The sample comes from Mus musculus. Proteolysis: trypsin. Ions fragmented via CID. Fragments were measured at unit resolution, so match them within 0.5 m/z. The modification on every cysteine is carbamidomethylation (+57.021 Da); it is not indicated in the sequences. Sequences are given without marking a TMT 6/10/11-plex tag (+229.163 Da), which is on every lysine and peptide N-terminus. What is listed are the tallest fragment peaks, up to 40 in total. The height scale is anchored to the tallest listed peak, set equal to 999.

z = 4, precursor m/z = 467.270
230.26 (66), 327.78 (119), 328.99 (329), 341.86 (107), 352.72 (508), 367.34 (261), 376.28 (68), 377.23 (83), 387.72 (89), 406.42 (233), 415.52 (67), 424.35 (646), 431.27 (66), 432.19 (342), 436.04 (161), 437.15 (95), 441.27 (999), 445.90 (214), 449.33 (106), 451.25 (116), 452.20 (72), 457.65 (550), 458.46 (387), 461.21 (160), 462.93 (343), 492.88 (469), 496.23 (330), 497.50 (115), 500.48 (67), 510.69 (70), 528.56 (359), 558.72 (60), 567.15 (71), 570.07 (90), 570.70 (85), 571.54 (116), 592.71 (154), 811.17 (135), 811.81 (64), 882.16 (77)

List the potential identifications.
HEWEAHNKK
Estimated confidence: 0.99

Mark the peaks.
{"328.99": "y4 3+", "341.86": "b3 2+", "352.72": "y5 3+", "367.34": "b1 or y2 2+", "376.28": "y1", "406.42": "b4 2+", "424.35": "y3 2+", "457.65": "y7 3+", "462.93": "parent-H2O 4+", "492.88": "y4 2+", "496.23": "b2", "510.69": "b6 2+", "528.56": "y5 2+", "567.15": "b7 2+", "592.71": "y6 2+", "811.17": "b4", "882.16": "b5"}

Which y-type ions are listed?
y1, y3, y4, y5, y6 and y7.

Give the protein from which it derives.
Spectrin beta chain, non-erythrocytic 1 (Sptbn1, Q62261), residues 2207 to 2215.